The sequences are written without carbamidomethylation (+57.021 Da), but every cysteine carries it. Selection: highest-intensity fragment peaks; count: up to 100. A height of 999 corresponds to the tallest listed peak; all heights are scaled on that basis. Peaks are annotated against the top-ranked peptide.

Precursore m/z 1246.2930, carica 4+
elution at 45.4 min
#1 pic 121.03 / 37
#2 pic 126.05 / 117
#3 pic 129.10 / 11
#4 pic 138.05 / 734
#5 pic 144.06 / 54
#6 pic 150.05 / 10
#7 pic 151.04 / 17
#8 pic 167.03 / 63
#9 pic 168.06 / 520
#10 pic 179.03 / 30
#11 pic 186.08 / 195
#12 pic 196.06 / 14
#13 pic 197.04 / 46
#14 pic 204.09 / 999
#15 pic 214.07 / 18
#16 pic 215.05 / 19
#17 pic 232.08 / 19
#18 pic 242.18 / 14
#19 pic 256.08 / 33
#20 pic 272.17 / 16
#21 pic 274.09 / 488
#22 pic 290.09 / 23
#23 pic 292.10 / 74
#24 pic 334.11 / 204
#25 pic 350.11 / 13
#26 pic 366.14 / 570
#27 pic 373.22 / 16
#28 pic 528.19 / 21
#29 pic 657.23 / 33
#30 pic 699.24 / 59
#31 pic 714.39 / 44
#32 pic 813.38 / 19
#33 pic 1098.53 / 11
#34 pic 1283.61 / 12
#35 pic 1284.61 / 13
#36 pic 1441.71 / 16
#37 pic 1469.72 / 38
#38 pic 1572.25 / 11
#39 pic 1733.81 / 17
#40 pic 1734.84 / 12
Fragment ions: nothing assigned
Plausible peptides: unidentified
Observed mass: 4981.143 Da

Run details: The sample material stems from Equus caballus. The sample: material: pregnant mare serum gonadotropin product; product: company B. Proteins were digested with trypsin. Spectra from Q Exactive.